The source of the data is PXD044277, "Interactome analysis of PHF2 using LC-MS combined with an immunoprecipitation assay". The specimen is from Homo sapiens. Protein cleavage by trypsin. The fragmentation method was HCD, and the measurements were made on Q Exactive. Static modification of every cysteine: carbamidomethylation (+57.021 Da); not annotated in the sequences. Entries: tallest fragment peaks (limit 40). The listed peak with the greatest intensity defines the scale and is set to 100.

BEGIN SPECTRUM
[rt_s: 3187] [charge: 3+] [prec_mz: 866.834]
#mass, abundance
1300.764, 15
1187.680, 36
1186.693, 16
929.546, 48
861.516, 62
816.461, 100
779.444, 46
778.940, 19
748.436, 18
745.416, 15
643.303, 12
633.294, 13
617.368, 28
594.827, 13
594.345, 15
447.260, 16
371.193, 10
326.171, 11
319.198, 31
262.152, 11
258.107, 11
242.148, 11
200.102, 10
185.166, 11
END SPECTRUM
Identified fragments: y3 = 319.198, y4 = 447.260, y6 = 617.368, y7 = 745.416, y8 = 816.461, y9 = 929.546, b7 = 748.436, b8 = 861.516, b11 = 1186.693, b14 2+ = 778.940, a2 = 185.166, internal-AQ = 200.102, internal-LQ = 242.148, internal-QE = 258.107, internal-PLD = 326.171, internal-LQE = 371.193
Likeliest peptide: VLGDLHLLPLDLQELIAQAVQATK (0.90)
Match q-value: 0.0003; Neutral mass: 2597.480 Da; Residues whose order the peaks leave open: V1-L7, P9-D11, L12-E14, A19-V20, A22-K24